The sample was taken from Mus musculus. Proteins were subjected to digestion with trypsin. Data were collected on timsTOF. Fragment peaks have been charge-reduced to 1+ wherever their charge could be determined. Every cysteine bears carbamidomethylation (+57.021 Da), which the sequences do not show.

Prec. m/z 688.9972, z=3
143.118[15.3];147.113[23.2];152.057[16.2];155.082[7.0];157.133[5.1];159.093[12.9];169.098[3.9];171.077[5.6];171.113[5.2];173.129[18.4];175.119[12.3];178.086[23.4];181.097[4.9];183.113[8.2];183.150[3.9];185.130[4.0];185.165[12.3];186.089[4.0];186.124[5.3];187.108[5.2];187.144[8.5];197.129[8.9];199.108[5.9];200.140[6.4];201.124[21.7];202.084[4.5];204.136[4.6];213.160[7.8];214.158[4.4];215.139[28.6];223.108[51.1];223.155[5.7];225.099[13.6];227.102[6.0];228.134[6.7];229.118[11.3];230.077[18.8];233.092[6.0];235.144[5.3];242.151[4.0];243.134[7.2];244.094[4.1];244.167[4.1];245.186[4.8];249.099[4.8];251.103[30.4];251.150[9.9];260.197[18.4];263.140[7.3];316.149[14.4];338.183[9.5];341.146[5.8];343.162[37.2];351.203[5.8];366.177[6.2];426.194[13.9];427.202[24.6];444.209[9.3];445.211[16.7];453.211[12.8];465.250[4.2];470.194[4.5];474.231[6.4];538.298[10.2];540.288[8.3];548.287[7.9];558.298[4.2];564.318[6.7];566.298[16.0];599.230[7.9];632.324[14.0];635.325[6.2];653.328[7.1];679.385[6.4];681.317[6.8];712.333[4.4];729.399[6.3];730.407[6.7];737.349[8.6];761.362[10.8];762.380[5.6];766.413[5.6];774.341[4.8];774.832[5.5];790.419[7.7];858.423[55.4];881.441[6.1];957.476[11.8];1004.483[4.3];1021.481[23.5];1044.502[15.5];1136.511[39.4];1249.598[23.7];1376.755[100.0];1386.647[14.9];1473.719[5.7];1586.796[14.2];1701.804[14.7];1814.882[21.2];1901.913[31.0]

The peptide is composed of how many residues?
17 amino acid residues.

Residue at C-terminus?
Lysine, i.e. K.

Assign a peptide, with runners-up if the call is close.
{"YSLDISHIDYPENEEIK": 0.99}

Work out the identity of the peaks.
y1 at 147.11; a2 at 223.11; b2-18 at 233.09; b2 at 251.10; y2 at 260.20; internal SLD at 316.15; internal ISH at 338.18; internal PEN at 341.15; internal HID at 366.18; internal DISH at 453.21; internal PENEE at 599.23; y5 at 632.32; y12(2+) at 737.35; y6 at 761.36; y7 at 858.42; y8 at 1021.48; b9 at 1044.50; y9 at 1136.51; y10 at 1249.60; y11 at 1386.65; y14 at 1701.80; y15 at 1814.88; y16 at 1901.91

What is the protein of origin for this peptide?
WD repeat-containing protein 11 (Wdr11, Q8K1X1), residues 867 to 883.